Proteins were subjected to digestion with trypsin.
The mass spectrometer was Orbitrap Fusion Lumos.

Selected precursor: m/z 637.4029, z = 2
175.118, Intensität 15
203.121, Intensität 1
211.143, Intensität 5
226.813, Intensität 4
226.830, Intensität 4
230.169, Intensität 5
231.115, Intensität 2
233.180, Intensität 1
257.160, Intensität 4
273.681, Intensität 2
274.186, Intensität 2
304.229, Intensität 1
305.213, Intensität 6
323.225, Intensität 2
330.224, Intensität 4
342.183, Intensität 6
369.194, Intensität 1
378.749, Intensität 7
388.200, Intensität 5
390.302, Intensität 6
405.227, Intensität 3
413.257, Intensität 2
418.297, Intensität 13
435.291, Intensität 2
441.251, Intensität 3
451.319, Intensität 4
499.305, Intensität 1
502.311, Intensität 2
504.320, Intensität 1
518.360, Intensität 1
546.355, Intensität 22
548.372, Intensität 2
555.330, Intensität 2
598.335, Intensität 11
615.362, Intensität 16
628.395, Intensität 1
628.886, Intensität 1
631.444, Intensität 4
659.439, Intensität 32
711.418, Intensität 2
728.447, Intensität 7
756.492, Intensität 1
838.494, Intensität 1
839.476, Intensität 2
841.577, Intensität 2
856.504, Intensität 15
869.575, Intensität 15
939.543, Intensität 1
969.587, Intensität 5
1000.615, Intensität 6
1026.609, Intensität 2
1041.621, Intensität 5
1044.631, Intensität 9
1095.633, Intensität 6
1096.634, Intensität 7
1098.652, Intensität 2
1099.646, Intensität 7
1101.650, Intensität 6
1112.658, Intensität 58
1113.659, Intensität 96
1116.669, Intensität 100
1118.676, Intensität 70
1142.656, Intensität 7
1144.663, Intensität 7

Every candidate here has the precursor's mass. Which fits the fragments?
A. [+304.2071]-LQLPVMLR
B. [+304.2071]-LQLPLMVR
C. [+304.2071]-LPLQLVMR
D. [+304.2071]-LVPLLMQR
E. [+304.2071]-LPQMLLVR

The answer is B. Tally of matched b and y ions: 8 for A, 12 for B, 6 for C, 3 for D and 5 for E.

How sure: near certain
Labelled peaks: y1 at 175.118, y2 at 274.186, y3 at 405.227, y5 at 615.362, y6 at 728.447, y7 at 856.504, b1 at 418.297, b2 at 546.355, b3 at 659.439, b4 at 756.492, b5 at 869.575, b6 at 1000.615, y2-NH3 at 257.160, y3-NH3 at 388.200, y5-NH3 at 598.335, y6-NH3 at 711.418, y7-NH3 at 839.476, a1 at 390.302, a2 at 518.360, a3 at 631.444, a5 at 841.577, precursor-H2O++ at 628.395, precursor-NH3++ at 628.886, internal-PLM at 342.183, internal-PLMV at 441.251, cleaved tag at 305.213